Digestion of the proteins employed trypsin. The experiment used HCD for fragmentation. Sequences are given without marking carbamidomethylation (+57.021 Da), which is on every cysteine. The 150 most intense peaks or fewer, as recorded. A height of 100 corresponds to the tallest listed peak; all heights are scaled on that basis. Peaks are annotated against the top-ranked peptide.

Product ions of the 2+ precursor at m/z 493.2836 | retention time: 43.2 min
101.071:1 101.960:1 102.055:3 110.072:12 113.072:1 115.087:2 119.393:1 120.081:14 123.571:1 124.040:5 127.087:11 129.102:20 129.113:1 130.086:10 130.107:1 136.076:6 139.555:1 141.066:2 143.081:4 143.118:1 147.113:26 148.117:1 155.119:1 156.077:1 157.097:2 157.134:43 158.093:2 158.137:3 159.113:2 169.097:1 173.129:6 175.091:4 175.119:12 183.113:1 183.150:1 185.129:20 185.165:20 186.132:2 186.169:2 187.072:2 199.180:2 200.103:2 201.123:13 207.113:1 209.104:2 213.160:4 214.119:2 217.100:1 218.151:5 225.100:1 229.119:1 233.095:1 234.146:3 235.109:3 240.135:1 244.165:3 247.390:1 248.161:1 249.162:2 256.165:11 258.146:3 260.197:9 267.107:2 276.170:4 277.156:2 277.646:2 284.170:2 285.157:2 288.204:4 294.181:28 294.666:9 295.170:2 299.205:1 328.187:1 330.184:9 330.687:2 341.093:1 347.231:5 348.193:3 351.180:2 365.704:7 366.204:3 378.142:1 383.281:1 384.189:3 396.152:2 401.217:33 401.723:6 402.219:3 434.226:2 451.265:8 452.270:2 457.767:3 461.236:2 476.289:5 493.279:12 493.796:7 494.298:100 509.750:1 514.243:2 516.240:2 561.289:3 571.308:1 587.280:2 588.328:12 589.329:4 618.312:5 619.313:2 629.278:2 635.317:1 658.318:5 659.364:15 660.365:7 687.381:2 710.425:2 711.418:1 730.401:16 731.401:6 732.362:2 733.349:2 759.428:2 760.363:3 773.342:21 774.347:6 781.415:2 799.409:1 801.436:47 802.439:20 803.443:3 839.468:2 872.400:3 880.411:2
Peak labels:
110.072  imm H
115.087  int. AA-CO
129.113  imm R
136.076  imm Y
143.081  int. AA
157.134  a2
158.093  y1-NH3
158.137  a2+i
175.119  y1
185.129  b2
186.132  b2+i
209.104  int. AH
214.119  int. AAA
249.162  int. YI-CO
256.165  b3
277.156  int. YI
288.204  y2
294.666  y4²⁺
295.170  y4²⁺+i
330.184  y5²⁺
330.687  y5²⁺+i
351.180  int. AAAH
365.704  y6²⁺
366.204  y6²⁺+i
401.217  y7²⁺
451.265  y3
452.270  y3+i
457.767  y8²⁺
571.308  y4-NH3
588.328  y4
589.329  y4+i
659.364  y5
660.365  y5+i
730.401  y6
731.401  y6+i
801.436  y7
802.439  y7+i
803.443  y7+2i
Sequences that fit:
  AIAAAHYIR	confident, 99%
Modified residues: none
Monoisotopic mass: 984.5505 Da
Precursor error: +2.2 ppm
Explained intensity: 42%
Bonds covered: 8 of 8
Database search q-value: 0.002
Observed mass: 984.553 Da